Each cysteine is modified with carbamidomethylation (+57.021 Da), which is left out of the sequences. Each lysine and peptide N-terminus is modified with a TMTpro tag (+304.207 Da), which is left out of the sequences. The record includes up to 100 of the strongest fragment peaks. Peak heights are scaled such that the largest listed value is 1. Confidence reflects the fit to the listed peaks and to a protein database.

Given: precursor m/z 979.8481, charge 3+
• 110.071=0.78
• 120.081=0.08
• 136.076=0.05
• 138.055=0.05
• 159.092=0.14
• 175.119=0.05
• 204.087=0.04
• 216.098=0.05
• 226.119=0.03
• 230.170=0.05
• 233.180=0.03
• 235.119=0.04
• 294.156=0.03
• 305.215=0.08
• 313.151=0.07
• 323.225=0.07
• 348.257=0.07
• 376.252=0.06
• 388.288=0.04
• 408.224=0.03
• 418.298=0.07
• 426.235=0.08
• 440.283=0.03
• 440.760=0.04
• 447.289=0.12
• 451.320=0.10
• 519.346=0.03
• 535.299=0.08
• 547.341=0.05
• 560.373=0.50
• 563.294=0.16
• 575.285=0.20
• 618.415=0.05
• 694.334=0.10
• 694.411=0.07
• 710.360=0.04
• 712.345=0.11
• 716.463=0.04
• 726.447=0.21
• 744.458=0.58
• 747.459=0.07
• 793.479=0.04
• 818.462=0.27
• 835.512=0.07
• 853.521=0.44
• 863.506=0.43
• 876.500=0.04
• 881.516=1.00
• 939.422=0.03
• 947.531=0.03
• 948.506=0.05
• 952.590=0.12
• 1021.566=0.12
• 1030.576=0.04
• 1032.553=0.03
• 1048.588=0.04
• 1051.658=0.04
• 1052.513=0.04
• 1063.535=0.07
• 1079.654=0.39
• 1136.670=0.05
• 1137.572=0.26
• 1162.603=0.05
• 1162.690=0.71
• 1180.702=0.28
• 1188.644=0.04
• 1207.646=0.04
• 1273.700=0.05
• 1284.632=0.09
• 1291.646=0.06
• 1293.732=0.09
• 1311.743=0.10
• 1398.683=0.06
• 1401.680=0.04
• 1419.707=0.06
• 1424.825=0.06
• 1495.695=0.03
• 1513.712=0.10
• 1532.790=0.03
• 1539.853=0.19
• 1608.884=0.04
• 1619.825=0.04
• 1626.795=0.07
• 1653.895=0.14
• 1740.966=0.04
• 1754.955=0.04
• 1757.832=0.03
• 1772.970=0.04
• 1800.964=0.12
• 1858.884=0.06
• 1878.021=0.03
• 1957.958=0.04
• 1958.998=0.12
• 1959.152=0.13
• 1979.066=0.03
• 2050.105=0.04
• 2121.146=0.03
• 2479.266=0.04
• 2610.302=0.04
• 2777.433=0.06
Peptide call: AALPSHVVTMLDNFPTNLHPMSQL
Confidence in the match: secure, 99%
Mods: only the fixed ones; Elemental formula: C125[13C]7H210N32[15N]2O37S2; Error: +0.4 ppm; Bond coverage: 15 of 23; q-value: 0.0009; Stretches of unproven order: P4-S5, P15-L18, P20-L24
Fragment ions:
110.071 imm H
120.081 imm F
216.098 internal TN
235.119 internal HP
305.215 intact tag
313.151 internal PTN
348.257 a1+
376.252 b1+
426.235 internal PTNL
447.289 b2+
560.373 b3+
563.294 internal PTNLH
575.285 y5+
694.334 y6-H2O+
712.345 y6+
716.463 a5+
726.447 b5-H2O+
744.458 b5+
853.521 a6+
863.506 b6-H2O+
881.516 b6+
1051.658 a8+
1079.654 b8+
1137.572 y10+
1162.690 b9-H2O+
1180.702 b9+
1284.632 y11+
1293.732 b10-H2O+
1311.743 b10+
1398.683 y12+
1424.825 b11+
1495.695 y13-H2O+
1513.712 y13+
1539.853 b12+
1626.795 y14+
1653.895 b13+
1757.832 y15+
1772.970 a14+
1800.964 b14+
1858.884 y16+
1957.958 y17+

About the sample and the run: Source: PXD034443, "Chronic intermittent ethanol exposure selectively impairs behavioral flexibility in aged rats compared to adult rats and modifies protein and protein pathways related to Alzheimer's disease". The sample was obtained from Rattus norvegicus. Sample details: material: hippocampus; time: aged (70 weeks old at start); tmt mix: ethanol gavage and water gavage rats; fraction: 14. Proteins were subjected to digestion with trypsin. Acquisition instrument: Q Exactive HF.